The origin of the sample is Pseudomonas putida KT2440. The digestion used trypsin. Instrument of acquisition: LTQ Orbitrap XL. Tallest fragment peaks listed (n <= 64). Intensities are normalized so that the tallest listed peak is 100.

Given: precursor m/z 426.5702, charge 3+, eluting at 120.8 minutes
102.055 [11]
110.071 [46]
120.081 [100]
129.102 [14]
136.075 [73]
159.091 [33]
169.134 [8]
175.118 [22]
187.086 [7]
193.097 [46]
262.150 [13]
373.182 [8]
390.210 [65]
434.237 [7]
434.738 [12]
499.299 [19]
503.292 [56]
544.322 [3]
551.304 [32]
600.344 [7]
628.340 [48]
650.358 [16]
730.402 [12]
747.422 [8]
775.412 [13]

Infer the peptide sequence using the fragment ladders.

The precursor, m/z 426.5702 with charge state 3+, has neutral mass 1276.689 Da.

Start at 19.018 (water plus a proton) and follow the y series from the C-terminus:
y1 175.118: +156.100 = R
y2 262.150: +87.032 = S
y3 390.210: +128.060 = Q
y4 503.292: +113.082 = L/I
y5 650.358: +147.066 = F
How far from the last y ion to MH+? 627.34 = a gap, not read here

b series, N-terminal residue first, counted from a proton (1.007):
b ion 499.299: +498.292 = a gap, not read here
b ion 628.340: +129.041 = E
b ion 775.412: +147.072 = F

These singly charged ions give only part of the sequence: [498.292 Da]EFLQSR. Mass does not tell L from I, so L stands for either.

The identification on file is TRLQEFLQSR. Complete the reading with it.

The gap of 498.292 is TRLQ, calculated 498.291.
The peptide's calculated mass is 1276.689 Da.

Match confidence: 0.99
Peak assignments: 175.12 y1 | 262.15 y2 | 390.21 y3 | 503.29 y4 | 650.36 y5 | 499.30 b4 | 628.34 b5 | 775.41 b6 | 373.18 y3-NH3 | 600.34 a5 | 102.06 E immonium | 120.08 F immonium